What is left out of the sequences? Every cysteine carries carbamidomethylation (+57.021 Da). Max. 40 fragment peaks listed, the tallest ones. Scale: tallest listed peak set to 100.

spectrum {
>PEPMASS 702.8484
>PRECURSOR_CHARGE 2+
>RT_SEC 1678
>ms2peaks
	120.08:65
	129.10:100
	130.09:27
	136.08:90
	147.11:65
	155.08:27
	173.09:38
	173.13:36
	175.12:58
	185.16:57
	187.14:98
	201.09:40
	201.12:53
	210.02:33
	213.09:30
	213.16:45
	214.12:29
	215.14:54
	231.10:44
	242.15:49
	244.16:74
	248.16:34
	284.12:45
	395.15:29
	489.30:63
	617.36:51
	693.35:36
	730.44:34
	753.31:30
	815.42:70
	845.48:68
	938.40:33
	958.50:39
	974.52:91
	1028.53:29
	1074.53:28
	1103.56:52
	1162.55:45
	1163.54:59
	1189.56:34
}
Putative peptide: EATEEDIQGALTK
Conf.: confident
Mods: none
Molecular formula: C58H97N15O25
Theoretical neutral mass: 1403.6780 Da
Order taken from the database: E1-A2, G9-L11
Matched peaks: y1-H2O at 129.10, y1-NH3 at 130.09, y1 at 147.11, a2 at 173.09, b2 at 201.09, int(GAL) at 242.15, y2 at 248.16, b3-H2O at 284.12, y5 at 489.30, y6 at 617.36, y7 at 730.44, y8 at 845.48, y9 at 974.52, y10 at 1103.56

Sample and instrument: The digesting enzyme was trypsin. Peptide fragmentation: HCD.